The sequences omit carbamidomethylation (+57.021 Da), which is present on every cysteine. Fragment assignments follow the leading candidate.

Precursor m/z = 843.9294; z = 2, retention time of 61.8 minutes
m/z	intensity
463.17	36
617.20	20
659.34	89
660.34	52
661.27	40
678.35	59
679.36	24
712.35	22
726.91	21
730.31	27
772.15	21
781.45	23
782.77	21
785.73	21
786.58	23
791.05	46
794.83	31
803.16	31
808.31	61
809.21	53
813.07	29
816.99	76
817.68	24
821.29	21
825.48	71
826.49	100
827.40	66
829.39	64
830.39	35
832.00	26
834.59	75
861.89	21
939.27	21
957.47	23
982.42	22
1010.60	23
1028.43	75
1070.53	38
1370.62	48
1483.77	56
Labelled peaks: {"659.34": "y7+", "829.39": "y9+", "957.47": "y10+", "1070.53": "y11+", "617.20": "b6+", "730.31": "b7+", "1028.43": "b10+", "1370.62": "b14+", "1483.77": "b15+", "726.91": "y15-H2O++", "712.35": "b7-H2O+", "834.59": "p-H2O++", "830.39": "y9+ M+1"}
Top candidate: TDAEEALQGLN(deam)GAVIGK, probability 80%

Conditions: The proteins had been digested by trypsin. Acquired with CID fragmentation. The fragment scans are low resolution (about ±0.5 m/z).